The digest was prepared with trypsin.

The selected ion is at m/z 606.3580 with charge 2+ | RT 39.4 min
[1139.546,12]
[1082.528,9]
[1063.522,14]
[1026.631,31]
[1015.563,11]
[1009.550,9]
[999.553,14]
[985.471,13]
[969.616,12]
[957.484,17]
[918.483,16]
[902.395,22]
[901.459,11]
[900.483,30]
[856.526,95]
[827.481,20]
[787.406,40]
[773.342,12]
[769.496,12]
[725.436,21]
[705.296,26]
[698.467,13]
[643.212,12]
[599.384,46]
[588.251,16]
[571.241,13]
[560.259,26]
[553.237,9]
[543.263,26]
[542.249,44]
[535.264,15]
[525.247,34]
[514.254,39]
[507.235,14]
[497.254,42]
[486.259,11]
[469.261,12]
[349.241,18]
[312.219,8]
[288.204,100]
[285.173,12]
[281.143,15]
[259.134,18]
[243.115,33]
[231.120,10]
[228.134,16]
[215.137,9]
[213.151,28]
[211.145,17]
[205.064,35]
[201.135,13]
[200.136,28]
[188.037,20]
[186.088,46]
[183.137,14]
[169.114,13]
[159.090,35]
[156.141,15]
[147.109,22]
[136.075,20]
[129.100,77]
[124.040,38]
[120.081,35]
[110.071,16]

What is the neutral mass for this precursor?
Evaluating 2 × (m/z − 1.00728) gives 1210.701 Da.

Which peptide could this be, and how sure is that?
NAGISAVPITLR
Confidence: secure, 99%

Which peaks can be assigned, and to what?
b2 at 186.09, y2 at 288.20, b6 at 514.25, y5 at 599.38, y6 at 698.47, y7 at 769.50, y8 at 856.53, y9 at 969.62, y10 at 1026.63

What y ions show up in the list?
y2, y5, y6, y7, y8, y9 and y10.

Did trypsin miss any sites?
None were missed.